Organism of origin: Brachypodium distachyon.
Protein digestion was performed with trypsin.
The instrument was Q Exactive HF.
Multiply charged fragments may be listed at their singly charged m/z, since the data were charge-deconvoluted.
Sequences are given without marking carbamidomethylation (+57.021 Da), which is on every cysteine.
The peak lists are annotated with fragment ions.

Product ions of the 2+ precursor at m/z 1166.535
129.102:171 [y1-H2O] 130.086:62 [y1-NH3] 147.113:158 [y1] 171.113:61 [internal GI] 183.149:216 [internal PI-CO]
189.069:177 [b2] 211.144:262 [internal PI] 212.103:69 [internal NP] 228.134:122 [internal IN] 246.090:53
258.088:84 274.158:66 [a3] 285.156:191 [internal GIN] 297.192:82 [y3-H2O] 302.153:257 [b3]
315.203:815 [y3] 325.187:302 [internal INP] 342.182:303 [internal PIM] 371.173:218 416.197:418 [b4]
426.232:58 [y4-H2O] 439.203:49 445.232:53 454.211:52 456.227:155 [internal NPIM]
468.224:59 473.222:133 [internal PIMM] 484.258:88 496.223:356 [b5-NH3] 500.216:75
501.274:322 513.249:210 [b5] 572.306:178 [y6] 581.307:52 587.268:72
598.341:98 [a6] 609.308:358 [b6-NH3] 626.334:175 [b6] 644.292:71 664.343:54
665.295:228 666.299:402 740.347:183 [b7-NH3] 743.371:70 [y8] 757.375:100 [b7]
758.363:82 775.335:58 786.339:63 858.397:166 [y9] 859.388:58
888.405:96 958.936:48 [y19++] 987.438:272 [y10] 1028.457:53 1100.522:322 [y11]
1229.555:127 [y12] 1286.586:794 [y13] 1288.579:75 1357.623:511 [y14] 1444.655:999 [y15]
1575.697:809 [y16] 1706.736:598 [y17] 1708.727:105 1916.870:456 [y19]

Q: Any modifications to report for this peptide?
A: Yes, the peptide bears formylation on S15.

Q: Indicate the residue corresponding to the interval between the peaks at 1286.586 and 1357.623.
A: The gap comes to 71.037. The residue that fits is alanine (A), residue mass 71.037.

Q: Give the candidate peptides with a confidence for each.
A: MGINPIMMSAGELES[Formyl]GNAGEPAK
Estimated confidence: 0.90
Could also be: nothing close

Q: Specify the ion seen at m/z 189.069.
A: The ion b2 accounts for m/z 189.069: the first 2 residues (MG), charge 1+.

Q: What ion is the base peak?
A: That peak, m/z 1444.655, is y15: the last 15 residues (SAGELESGNAGEPAK), charge 1+.

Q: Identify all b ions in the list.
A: b2, b3, b4, b5, b6 and b7.